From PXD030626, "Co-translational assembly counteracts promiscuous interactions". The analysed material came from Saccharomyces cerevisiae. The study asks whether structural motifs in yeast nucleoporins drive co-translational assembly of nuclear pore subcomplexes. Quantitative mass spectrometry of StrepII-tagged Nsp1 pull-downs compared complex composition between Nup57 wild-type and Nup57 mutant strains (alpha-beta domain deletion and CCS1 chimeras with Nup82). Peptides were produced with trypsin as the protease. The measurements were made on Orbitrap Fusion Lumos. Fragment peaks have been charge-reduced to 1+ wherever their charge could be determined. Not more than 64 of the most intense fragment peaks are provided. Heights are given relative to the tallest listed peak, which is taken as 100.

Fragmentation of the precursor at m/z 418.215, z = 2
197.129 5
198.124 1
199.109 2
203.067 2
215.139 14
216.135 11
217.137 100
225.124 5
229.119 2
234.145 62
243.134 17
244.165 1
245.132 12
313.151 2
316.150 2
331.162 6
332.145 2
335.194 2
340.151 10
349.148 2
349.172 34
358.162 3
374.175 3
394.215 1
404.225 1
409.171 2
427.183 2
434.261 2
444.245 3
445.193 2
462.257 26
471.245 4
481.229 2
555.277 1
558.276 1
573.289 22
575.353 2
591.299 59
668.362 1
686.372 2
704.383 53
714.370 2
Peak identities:
* 234.145 = y2 +SK
* 349.172 = y3 +D
* 462.257 = y4 +I
* 591.299 = y5 +E
* 704.383 = y6 +L
* 245.132 = b2 +ML
* 374.175 = b3 +E
* 216.135 = y2-H2O
* 331.162 = y3-H2O
* 332.145 = y3-NH3
* 444.245 = y4-H2O
* 573.289 = y5-H2O
* 686.372 = y6-H2O
* 217.137 = a2
* 203.067 = internal-DS
* 215.139 = internal-LE-CO
* 225.124 = internal-LE-H2O
* 229.119 = internal-ID
* 243.134 = internal-LE
* 316.150 = internal-IDS
* 340.151 = internal-EID-H2O
* 358.162 = internal-EID
* 445.193 = internal-EIDS
* 471.245 = internal-LEID
Call: MLEIDSK
Match confidence: very strong
Modifications: none
Share of listed intensity explained: 94%
Bond coverage: 5 of 6
Source protein: Nucleoporin NUP82 (NUP82, P40368)
Organism: Saccharomyces cerevisiae
Order taken from the database: S6-K7